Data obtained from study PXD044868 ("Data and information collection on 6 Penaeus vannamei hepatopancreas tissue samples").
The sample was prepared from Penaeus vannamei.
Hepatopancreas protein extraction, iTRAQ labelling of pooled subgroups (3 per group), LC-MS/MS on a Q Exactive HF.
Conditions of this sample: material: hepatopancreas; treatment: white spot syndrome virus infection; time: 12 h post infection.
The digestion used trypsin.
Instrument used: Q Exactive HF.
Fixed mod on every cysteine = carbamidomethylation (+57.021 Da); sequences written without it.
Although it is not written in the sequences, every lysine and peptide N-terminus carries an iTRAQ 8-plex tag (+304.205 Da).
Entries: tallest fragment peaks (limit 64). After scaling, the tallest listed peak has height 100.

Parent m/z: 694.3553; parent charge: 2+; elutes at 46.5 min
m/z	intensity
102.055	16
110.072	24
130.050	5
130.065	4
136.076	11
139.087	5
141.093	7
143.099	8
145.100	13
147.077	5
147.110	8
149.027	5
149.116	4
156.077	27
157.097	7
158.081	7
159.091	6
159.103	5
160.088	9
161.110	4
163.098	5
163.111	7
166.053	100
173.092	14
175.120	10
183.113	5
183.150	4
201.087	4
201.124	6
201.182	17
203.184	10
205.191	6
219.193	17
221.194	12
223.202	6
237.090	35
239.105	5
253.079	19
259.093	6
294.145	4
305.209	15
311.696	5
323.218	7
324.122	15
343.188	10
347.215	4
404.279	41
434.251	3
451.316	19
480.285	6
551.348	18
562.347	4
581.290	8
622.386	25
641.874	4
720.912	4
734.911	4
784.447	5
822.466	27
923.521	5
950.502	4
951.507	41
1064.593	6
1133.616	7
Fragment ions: y(1)+ +M[Oxidation] 166.053, y(2)+ +A 237.090, y(3)+ +S 324.122, b(1)+ +V 404.279, b(2)+ +F 551.348, b(3)+ +A 622.386, b(5)+ +AE 822.466, b(6)+ +E 951.507, b(7)+ +I 1064.593, y(2)-CH4SO+ 173.092, b(8)-H2O+ 1133.616, IS-H2O internal 183.113, AE internal 201.087, IS internal 201.124, EE internal 259.093, imm. E 102.055
Peptide call: VFAAEEISAM[Oxidation]
Chance of being right: 99%
PTMs: oxidation on M10
Elemental formula: C54[13C]7H98N13[15N]O20S
Error: -3.4 ppm
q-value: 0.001
Order not shown by the fragments: A4-E5